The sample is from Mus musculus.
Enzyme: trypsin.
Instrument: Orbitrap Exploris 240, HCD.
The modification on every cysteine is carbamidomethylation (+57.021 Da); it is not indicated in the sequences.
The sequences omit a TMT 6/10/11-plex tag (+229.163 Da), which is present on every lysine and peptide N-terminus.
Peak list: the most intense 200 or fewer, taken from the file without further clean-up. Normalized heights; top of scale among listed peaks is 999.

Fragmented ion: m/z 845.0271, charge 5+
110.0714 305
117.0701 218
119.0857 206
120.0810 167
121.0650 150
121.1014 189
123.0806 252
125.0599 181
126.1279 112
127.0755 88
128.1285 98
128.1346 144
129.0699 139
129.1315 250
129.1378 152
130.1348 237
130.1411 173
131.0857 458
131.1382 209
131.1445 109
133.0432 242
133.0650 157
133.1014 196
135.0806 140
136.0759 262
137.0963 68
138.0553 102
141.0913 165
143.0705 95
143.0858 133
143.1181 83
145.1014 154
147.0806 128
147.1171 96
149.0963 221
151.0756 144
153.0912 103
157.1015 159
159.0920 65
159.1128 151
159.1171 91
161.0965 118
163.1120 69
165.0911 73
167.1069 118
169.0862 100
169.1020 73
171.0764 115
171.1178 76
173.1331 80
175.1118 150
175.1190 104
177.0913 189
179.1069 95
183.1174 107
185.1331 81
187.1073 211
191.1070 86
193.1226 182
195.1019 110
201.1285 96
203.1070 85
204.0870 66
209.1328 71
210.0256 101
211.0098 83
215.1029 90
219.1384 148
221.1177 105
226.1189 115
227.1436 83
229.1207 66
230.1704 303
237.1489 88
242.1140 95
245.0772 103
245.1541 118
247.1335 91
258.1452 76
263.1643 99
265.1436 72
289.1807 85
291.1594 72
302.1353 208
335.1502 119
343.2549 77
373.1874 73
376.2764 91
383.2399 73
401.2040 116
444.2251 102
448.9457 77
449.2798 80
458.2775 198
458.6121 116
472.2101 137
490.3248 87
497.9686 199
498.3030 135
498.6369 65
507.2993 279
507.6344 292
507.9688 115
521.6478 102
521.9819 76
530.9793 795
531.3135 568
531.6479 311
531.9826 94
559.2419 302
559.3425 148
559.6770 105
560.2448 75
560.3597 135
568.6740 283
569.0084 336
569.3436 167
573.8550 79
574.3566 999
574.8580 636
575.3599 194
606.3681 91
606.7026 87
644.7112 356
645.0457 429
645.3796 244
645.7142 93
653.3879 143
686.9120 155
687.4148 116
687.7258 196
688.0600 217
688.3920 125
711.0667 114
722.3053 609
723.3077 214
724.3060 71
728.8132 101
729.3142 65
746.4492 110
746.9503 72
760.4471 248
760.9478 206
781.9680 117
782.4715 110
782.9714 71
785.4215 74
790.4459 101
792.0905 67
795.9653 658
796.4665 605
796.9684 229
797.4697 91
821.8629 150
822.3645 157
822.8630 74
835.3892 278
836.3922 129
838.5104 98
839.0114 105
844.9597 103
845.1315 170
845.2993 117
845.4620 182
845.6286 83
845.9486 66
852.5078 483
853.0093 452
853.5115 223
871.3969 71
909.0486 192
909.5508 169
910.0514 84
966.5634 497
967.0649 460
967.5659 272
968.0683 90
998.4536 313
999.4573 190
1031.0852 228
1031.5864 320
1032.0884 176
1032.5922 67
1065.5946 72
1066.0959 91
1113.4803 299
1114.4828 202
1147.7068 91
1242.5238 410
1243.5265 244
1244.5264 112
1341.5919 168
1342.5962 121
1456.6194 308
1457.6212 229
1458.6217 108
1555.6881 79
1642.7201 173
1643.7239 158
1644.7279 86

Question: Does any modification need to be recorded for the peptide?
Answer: No reportable modification.

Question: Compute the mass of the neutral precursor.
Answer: That works out to 4220.099 Da: (m/z − 1.00728) × 5.

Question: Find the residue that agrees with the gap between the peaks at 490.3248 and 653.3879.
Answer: The spacing of 163.0631 matches tyrosine (Y), whose residue mass is 163.0633.

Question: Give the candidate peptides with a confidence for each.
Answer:
  LFYHKPQFAILDECTSAVSVDVEDYIYSHCR: confident

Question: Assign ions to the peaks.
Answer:
110.07 → imm(H)
120.08 → imm(F)
126.13 → tag reporter
128.13 → tag reporter
128.13 → tag reporter
129.13 → tag reporter
129.14 → tag reporter
130.13 → tag reporter
130.14 → tag reporter
131.14 → tag reporter
131.14 → tag reporter
133.04 → imm(C(cam))
136.08 → imm(Y)
159.11 → int(VS-CO)
175.12 → y1
187.11 → int(VS)
215.10 → int(VD)
226.12 → int(PQ)
229.12 → int(LD)
230.17 → tag ion
245.08 → int(DE)
258.15 → int(SAV)
302.14 → int(SVD)
335.15 → y2
343.25 → b1
373.19 → int(PQF)
383.24 → b5^3
401.20 → int(VSVD)
444.23 → int(PQFA)
458.28 → b7^3
458.61 → b7^3 iso1
472.21 → y3
490.32 → b2
507.30 → b8^3
507.63 → b8^3 iso1
507.97 → b8^3 iso2
530.98 → b9^3
531.31 → b9^3 iso1
531.65 → b9^3 iso2
531.98 → b9^3 iso3
559.24 → y4
560.24 → y4 iso1
568.67 → b10^3
569.01 → b10^3 iso1
569.34 → b10^3 iso2
574.36 → b5^2
574.86 → b5^2 iso1
575.36 → b5^2 iso2
606.37 → b11^3
606.70 → b11^3 iso1
644.71 → b12^3
645.05 → b12^3 iso1
645.38 → b12^3 iso2
645.71 → b12^3 iso3
653.39 → b3
686.91 → b7^2
687.41 → b7^2 iso1
687.73 → b13^3
688.06 → b13^3 iso1
688.39 → b13^3 iso2
722.31 → y5
723.31 → y5 iso1
724.31 → y5 iso2
728.81 → y11^2
729.31 → y11^2 iso1
760.45 → b8^2
760.95 → b8^2 iso1
790.45 → b4
795.97 → b9^2
796.47 → b9^2 iso1
796.97 → b9^2 iso2
797.47 → b9^2 iso3
821.86 → y13^2
822.36 → y13^2 iso1
822.86 → y13^2 iso2
835.39 → y6
836.39 → y6 iso1
852.51 → b10^2
853.01 → b10^2 iso1
853.51 → b10^2 iso2
871.40 → y14^2
909.05 → b11^2
909.55 → b11^2 iso1
910.05 → b11^2 iso2
966.56 → b12^2
967.06 → b12^2 iso1
967.57 → b12^2 iso2
968.07 → b12^2 iso3
998.45 → y7
999.46 → y7 iso1
1031.09 → b13^2
1031.59 → b13^2 iso1
1032.09 → b13^2 iso2
1032.59 → b13^2 iso3
1113.48 → y8
1114.48 → y8 iso1
1147.71 → b5
1242.52 → y9
1243.53 → y9 iso1
1244.53 → y9 iso2
1341.59 → y10
1342.60 → y10 iso1
1456.62 → y11
1457.62 → y11 iso1
1458.62 → y11 iso2
1555.69 → y12
1642.72 → y13
1643.72 → y13 iso1
1644.73 → y13 iso2

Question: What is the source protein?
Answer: ATP-binding cassette sub-family D member 3 (Abcd3, P55096), residues 584 to 614.